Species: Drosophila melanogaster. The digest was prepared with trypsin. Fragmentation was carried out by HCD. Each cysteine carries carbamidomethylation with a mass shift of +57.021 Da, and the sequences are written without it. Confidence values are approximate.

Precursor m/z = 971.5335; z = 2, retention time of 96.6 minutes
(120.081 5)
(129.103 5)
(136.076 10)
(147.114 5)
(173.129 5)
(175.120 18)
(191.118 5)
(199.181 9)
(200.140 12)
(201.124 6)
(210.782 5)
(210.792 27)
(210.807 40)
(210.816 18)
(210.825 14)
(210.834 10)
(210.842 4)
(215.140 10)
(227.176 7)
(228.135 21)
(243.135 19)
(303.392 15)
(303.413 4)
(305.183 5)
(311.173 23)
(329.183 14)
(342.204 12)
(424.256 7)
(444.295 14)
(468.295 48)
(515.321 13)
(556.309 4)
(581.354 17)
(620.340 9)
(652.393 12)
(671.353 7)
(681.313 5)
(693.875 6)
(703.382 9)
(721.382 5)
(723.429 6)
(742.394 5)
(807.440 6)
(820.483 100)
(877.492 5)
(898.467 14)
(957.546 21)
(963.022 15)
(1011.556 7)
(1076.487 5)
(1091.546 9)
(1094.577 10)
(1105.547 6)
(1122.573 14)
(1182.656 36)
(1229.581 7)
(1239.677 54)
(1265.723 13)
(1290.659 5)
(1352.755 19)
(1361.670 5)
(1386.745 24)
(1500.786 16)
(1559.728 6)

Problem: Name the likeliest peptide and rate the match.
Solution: {"NLTLNFGPQHPAAHGVLR": 0.99}

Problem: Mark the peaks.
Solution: 120.08 [imm. F], 175.12 [y1], 200.14 [a2], 215.14 [internal-LT], 228.14 [b2], 311.17 [b3-H2O], 329.18 [b3], 424.26 [b4-H2O], 444.30 [y4], 556.31 [b5], 581.35 [y5], 620.34 [y12++], 652.39 [y6], 693.88 [y13++], 703.38 [b6], 723.43 [y7], 742.39 [b7-H2O], 807.44 [y15++], 820.48 [y8], 957.55 [y9], 963.02 [prec-NH3++], 1094.58 [a10], 1105.55 [b10-NH3], 1122.57 [b10], 1182.66 [y11], 1239.68 [y12], 1290.66 [b12], 1386.75 [y13], 1500.79 [y14]

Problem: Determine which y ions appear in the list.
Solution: y1, y4, y5, y6, y7, y8, y9, y11, y12, y13, y14 and y15.

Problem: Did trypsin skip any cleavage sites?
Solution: There are none.